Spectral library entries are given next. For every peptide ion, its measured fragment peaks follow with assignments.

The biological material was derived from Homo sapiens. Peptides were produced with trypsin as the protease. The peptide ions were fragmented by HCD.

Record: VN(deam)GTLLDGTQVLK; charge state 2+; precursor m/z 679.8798
129.1017 7 y1-H2O
147.1121 21 y1
187.1081 8 a2
214.1182 11
215.1025 29 b2
215.1387 8 TL internal
254.1500 9
255.0176 20
256.0914 12 N(deam)GT-H2O internal
260.1972 9 y2
272.1232 19 b3
274.1014 8 N(deam)GT internal
294.9513 10
306.9903 8
313.0242 41
327.1663 8
337.1501 8
343.1606 33
355.1602 18 b4-H2O
359.2640 8 y3
369.1775 30
387.1881 9 N(deam)GTL internal
405.6774 14
422.2370 8
468.2466 9 b5-H2O
482.2577 7
645.3899 52 y6
760.4172 100 y7
773.4129 8
774.3921 10
780.3671 7
782.3613 8
842.5022 8
873.5015 91 y8
903.4454 11
986.5922 39 y9
1131.5470 11
1144.6549 9 y11
1145.6433 24
1259.6868 11 y12
How sure: almost certain